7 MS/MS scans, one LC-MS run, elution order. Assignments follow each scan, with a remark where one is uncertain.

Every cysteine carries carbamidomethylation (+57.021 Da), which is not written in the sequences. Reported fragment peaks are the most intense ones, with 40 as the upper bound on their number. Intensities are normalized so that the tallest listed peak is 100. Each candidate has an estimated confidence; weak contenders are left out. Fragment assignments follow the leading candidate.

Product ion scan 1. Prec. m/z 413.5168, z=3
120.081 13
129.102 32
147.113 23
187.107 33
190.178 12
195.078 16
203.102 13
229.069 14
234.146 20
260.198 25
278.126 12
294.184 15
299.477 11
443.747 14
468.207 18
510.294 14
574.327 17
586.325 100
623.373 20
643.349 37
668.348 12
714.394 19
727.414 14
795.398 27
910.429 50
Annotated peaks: no assignments
Match: not identified
Observed mass: 1237.529 Da

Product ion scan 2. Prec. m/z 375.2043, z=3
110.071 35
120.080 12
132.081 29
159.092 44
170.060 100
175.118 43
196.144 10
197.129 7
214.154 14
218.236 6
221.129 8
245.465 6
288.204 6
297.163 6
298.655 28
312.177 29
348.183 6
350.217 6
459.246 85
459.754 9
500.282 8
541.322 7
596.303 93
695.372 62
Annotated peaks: no assignments
Match: unidentified
Observed mass: 1122.591 Da

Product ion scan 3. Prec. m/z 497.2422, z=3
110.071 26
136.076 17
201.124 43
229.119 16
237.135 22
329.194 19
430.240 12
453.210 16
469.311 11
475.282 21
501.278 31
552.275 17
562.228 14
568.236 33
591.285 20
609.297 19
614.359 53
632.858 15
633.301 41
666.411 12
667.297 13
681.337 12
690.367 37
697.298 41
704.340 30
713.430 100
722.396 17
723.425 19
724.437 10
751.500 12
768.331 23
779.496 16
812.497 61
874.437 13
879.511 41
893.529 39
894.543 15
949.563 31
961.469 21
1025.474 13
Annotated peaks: no assignments
Match: no peptide assigned
Observed mass: 1488.705 Da

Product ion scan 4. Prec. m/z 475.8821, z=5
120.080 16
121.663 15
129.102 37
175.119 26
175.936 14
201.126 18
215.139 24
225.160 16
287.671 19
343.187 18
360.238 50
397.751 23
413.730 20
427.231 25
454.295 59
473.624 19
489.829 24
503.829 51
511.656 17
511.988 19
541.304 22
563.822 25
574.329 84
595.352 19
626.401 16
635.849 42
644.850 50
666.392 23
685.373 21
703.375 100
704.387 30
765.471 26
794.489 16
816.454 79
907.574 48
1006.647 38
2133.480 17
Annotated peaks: no assignments
Match: unknown
Observed mass: 2374.374 Da

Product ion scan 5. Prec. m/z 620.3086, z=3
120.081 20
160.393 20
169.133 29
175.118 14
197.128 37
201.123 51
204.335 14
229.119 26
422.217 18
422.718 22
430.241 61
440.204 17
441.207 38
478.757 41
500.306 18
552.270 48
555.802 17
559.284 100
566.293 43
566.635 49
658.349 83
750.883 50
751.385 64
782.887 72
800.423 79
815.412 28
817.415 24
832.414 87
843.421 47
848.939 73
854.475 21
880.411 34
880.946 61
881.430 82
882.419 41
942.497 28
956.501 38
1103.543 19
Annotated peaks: no assignments
Match: no peptide assigned
Observed mass: 1857.904 Da

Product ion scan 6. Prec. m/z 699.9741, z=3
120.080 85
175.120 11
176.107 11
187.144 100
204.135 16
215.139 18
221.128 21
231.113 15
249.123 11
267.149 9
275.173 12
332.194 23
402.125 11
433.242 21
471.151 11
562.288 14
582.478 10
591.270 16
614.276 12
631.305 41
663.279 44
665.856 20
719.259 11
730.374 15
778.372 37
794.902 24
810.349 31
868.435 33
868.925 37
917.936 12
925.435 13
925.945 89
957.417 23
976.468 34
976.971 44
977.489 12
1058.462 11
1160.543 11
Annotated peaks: no assignments
Match: none found
Observed mass: 2096.900 Da

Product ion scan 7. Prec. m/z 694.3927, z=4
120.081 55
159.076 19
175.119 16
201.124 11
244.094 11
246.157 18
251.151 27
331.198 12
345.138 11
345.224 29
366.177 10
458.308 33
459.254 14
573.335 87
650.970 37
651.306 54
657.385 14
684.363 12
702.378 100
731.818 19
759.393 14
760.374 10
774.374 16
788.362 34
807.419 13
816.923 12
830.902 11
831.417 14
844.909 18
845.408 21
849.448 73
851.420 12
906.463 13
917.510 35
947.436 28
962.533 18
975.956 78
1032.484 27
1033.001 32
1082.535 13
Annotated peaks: no assignments
Match: none found
Observed mass: 2773.542 Da

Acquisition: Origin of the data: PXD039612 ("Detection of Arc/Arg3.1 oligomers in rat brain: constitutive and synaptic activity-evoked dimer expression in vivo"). Derived from Rattus norvegicus. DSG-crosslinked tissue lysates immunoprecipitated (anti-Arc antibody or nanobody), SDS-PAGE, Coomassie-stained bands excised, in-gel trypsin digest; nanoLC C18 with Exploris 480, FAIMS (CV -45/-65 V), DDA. The protease here was trypsin. Acquisition: HCD on Orbitrap Exploris 480.